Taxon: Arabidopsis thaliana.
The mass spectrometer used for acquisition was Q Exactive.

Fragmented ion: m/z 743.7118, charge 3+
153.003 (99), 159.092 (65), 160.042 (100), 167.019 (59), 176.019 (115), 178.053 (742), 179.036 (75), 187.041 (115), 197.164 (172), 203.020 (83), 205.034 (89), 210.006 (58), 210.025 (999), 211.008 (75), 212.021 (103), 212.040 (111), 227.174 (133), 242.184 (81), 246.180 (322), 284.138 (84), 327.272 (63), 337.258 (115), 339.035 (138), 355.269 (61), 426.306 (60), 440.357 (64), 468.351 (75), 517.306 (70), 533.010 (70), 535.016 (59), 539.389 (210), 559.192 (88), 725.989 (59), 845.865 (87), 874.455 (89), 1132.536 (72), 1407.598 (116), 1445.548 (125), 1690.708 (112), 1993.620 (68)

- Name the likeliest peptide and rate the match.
  KLILAPWC(cam)DEEEVERDVK (confidence 0.99)

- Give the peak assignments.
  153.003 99 unknown
159.092 65 immonium W
160.042 100 unknown
167.019 59 unknown
176.019 115 unknown
178.053 742 unknown
179.036 75 unknown
187.041 115 unknown
197.164 172 unknown
203.020 83 unknown
205.034 89 unknown
210.006 58 unknown
210.025 999 unknown
211.008 75 unknown
212.021 103 unknown
212.040 111 unknown
227.174 133 unknown
242.184 81 b_2
246.180 322 y_2
284.138 84 unknown
327.272 63 a_3
337.258 115 b_3-H2O
339.035 138 unknown
355.269 61 b_3
426.306 60 unknown
440.357 64 a_4
468.351 75 b_4
517.306 70 y_4
533.010 70 unknown
535.016 59 unknown
539.389 210 b_5
559.192 88 int(PWC(cam)D)
725.989 59 unknown
845.865 87 y_13 2+
874.455 89 y_7
1132.536 72 y_9
1407.598 116 y_11
1445.548 125 unknown
1690.708 112 y_13
1993.620 68 unknown